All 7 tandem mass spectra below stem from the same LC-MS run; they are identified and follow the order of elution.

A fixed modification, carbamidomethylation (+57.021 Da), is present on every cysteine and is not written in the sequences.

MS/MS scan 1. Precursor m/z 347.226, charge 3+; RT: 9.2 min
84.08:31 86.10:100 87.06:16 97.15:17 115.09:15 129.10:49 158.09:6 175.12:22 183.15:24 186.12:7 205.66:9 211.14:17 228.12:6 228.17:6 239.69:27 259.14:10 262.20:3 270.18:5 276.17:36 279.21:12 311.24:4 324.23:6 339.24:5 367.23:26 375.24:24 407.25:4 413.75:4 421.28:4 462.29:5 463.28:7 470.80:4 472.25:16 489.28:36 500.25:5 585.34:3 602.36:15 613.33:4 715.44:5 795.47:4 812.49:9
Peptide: VKPLLNVTR (confident, 99%)
Annotation: imm(K-NH3) (84.08) | imm(L/I) (86.10) | imm(N) (87.06) | y1-NH3 (158.09) | y1 (175.12) | b2-NH3 (211.14) | b2 (228.17) | y2-NH3 (259.14) | y2 (276.17) | internal PLL (324.23) | internal KPL (339.24) | y3 (375.24) | b4-NH3 (421.28) | y8-NH3++ (462.29) | y8++ (470.80) | y4-NH3 (472.25) | y4 (489.28) | y5 (602.36) | y6 (715.44) | y7-NH3 (795.47) | y7 (812.49)

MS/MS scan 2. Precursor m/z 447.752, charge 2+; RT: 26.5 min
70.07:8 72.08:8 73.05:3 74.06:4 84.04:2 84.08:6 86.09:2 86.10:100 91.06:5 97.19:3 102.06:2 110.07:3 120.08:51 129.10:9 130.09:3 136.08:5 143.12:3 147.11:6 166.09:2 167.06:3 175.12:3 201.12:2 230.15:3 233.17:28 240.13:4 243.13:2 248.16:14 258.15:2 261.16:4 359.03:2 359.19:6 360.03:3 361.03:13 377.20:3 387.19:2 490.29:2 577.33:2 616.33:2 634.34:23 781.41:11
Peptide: LFGSLETK (confident, 99%)
Annotation: imm(T) (74.06) | imm(E-H2O) (84.04) | imm(K-NH3) (84.08) | imm(L/I) (86.10) | imm(E) (102.06) | imm(F) (120.08) | y1-H2O (129.10) | y1-NH3 (130.09) | y1 (147.11) | internal SL (201.12) | y2-H2O (230.15) | a2 (233.17) | internal GSL-H2O (240.13) | internal LE (243.13) | y2 (248.16) | internal GSL (258.15) | b2 (261.16) | y3-H2O (359.19) | y3 (377.20) | internal GSLE (387.19) | y4 (490.29) | y6-H2O (616.33) | y6 (634.34) | y7 (781.41)

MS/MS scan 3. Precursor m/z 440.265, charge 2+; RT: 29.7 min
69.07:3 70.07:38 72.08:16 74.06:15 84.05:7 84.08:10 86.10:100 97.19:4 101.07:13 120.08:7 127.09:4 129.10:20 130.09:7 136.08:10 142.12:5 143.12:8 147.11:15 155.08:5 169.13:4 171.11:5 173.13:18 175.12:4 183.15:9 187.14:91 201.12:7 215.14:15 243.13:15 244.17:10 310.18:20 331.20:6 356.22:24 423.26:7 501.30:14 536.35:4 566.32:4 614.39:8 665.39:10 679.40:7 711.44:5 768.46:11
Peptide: TIEILYK (confident, 98%)
Annotation: a1 (74.06) | imm(E-H2O) (84.05) | imm(K-NH3) (84.08) | imm(L/I) (86.10) | y1-H2O (129.10) | y1-NH3 (130.09) | imm(Y) (136.08) | y1 (147.11) | a2 (187.14) | b2 (215.14) | internal IE (243.13) | y2 (310.18) | y3 (423.26) | y4 (536.35) | y5 (665.39)

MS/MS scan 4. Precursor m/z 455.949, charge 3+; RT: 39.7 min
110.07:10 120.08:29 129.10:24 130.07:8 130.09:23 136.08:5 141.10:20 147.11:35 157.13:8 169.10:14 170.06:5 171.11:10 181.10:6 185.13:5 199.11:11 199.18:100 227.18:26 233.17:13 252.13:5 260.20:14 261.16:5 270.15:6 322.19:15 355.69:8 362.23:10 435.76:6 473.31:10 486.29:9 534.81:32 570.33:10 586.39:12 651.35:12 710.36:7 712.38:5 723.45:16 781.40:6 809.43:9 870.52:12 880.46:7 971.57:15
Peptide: LIAPTFHLNVLK (confident, 99%)
Annotation: imm(H) (110.07) | imm(F) (120.08) | y1-H2O (129.10) | y1-NH3 (130.09) | internal AP-CO (141.10) | y1 (147.11) | internal IA-CO (157.13) | internal AP (169.10) | internal PT-CO (171.11) | internal PT-H2O (181.10) | internal IA (185.13) | internal PT (199.11) | a2 (199.18) | b2 (227.18) | internal APT-H2O (252.13) | y2 (260.20) | internal APT (270.15) | y6++ (362.23) | y7++ (435.76) | y4 (473.31) | y8++ (486.29) | y9++ (534.81) | y10++ (570.33) | y5 (586.39) | internal PTFHLN (710.36) | y6 (723.45) | y7 (870.52) | y8 (971.57)

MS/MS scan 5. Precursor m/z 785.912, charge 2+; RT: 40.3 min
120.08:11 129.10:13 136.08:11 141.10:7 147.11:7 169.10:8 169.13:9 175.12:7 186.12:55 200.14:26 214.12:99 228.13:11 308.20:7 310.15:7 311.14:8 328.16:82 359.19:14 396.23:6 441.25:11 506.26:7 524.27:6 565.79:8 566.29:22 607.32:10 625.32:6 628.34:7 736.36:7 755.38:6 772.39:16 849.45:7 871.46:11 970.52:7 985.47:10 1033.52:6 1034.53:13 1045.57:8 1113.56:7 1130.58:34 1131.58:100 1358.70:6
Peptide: NVNIPPLSETFPDK (confident, 99%)
Annotation: imm(F) (120.08) | y1-H2O (129.10) | y1 (147.11) | a2 (186.12) | internal NI-CO (200.14) | b2 (214.12) | internal NI (228.13) | internal IPP (308.20) | b3-H2O (310.15) | b3-NH3 (311.14) | b3 (328.16) | y3 (359.19) | b4 (441.25) | y4 (506.26) | internal PPLSE (524.27) | y10++ (565.79) | y5 (607.32) | internal PPLSET (625.32) | y9 (1033.52) | y10 (1130.58)
Further peaks fit a co-eluting peptide: KGTLEDQVVQTNPVLEAFGNAK (3+), giving y7 (736.36) | b7 (772.39) | y8 (849.45) | b8 (871.46) | b9 (970.52) | y10 (1045.57)

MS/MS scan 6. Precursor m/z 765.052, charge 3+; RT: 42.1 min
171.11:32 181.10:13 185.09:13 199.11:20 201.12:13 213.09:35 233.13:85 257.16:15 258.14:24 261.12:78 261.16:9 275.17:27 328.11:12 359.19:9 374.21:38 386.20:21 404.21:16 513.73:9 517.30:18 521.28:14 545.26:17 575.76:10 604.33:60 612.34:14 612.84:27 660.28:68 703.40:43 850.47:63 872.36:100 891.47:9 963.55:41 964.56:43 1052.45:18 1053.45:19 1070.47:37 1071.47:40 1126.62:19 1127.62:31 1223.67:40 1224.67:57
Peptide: KTEGEDPDPTPYLFVSLEQK (confident, 99%)
Annotation: internal PT-CO (171.11) | internal PT-H2O (181.10) | internal DP-CO (185.09) | internal PT (199.11) | internal SL (201.12) | internal DP (213.09) | internal PY-CO (233.13) | y2-H2O (257.16) | y2-NH3 (258.14) | internal PY (261.12) | internal LF (261.16) | y2 (275.17) | internal DPD (328.11) | b3 (359.19) | internal PYL (374.21) | y3-H2O (386.20) | y3 (404.21) | y4 (517.30) | internal PYLF (521.28) | b5 (545.26) | y5 (604.33) | y10++ (612.34) | b6 (660.28) | y6 (703.40) | y7 (850.47) | b8 (872.36) | y8 (963.55) | y8 13C (964.56) | b10-H2O (1052.45) | b10-H2O 13C (1053.45) | b10 (1070.47) | b10 13C (1071.47) | y9 (1126.62) | y10 (1223.67) | y10 13C (1224.67)

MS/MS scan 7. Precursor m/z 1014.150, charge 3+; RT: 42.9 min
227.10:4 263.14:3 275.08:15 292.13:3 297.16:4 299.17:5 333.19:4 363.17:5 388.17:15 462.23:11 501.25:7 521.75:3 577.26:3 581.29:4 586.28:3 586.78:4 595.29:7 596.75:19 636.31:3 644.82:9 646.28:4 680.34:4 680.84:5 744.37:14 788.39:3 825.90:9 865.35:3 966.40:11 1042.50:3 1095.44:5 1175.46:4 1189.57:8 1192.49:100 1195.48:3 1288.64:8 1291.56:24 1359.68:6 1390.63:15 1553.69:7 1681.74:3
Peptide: NCILKDPNSFVAQYVVPETCQDESAR (confident, 99%)
Annotation: internal PE (227.10) | internal YV (263.14) | b2 (275.08) | internal QY (292.13) | internal VAQ (299.17) | y3 (333.19) | internal AQY (363.17) | b3 (388.17) | y4 (462.23) | b4 (501.25) | b9++ (521.75) | y5 (577.26) | b10-H2O++ (586.28) | b10-H2O++ 13C (586.78) | b10++ (595.29) | y10++ (596.75) | b11-NH3++ (636.31) | b11++ (644.82) | y11++ (646.28) | b12++ (680.34) | b12++ 13C (680.84) | b6 (744.37) | b14++ (825.90) | y7 (865.35) | y8 (966.40) | b9 (1042.50) | y9 (1095.44) | y10-NH3 (1175.46) | b10 (1189.57) | y10 (1192.49) | b11 (1288.64) | y11 (1291.56) | b12 (1359.68) | y12 (1390.63) | y13 (1553.69) | y14 (1681.74)

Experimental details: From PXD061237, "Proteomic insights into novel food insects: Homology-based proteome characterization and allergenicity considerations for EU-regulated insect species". Six edible insect species were profiled by nanoflow LC-MS/MS to build homology-based protein databases and detect allergens. The design compares species rather than treatments. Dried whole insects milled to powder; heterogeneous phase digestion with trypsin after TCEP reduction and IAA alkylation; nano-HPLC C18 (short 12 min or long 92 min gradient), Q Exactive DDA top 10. Sample details: material: dried whole insect powder. Digestion: trypsin. The instrument used was Q Exactive HF.